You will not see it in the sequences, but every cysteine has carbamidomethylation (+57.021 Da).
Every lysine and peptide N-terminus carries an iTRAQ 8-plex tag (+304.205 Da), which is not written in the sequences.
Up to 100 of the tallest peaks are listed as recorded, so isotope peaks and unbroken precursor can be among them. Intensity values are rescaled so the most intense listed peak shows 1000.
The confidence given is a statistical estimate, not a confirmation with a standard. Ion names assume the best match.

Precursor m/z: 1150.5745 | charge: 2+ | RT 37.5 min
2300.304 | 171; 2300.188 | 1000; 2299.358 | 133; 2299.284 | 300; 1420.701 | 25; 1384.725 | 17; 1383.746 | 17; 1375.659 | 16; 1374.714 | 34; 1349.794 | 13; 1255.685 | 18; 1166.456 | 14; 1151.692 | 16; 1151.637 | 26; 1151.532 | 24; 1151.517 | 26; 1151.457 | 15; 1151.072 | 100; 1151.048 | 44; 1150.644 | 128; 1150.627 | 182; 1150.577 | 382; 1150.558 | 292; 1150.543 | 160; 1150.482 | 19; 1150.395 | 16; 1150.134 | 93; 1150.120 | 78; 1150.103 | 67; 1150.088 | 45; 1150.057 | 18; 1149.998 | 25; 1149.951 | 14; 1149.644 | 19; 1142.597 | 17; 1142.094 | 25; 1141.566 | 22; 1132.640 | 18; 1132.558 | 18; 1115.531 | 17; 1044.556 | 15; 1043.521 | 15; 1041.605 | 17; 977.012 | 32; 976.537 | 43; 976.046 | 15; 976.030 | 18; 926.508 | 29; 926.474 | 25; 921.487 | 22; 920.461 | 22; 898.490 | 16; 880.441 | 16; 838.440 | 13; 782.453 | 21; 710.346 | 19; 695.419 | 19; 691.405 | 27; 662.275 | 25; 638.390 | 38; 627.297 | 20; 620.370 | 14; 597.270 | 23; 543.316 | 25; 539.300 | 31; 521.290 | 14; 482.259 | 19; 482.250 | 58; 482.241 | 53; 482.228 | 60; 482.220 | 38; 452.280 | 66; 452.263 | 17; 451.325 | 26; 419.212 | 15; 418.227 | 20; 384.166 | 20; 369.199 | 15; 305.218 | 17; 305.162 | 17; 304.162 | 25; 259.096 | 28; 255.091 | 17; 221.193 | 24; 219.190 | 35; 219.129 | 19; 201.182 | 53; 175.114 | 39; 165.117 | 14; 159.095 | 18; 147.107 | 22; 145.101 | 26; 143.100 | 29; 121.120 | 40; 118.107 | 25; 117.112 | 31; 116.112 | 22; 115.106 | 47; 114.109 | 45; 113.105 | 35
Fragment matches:
reporter ion 113.105
reporter ion 114.109
reporter ion 115.106
reporter ion 116.112
reporter ion 117.112
reporter ion 118.107
reporter ion 121.120
b1 452.280
y4 482.241
y5 597.270
b3-18 620.370
b3 638.390
b4 695.419
y6 710.346
b5 782.453
y8 880.441
b7 926.474
y9 1043.521
p-18^2 1141.566
p-17^2 1142.094
p-17^2 M+1 1142.597
b11 1420.701
Top hit: FSVGSGSPYAYGILDSGYR (prob. 0.90)
PTMs: only the fixed ones
Precursor mass error: -3.6 ppm
Backbone bonds with an ion: 10 of 18
Measured neutral mass: 2299.134 Da
Order not shown by the fragments: S2-V3, G6-S7, P8-A10, G12-I13, S16-R19

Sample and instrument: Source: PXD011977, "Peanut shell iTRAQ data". Source organism: Arachis hypogaea. The sample: run type: fraction series; material: shell; extract: high-pH reversed-phase peptide fraction; itraq channels: mixed treatment conditions. The protein sample was treated with trypsin for digestion. Tandem mass spectra were obtained on TripleTOF 5600.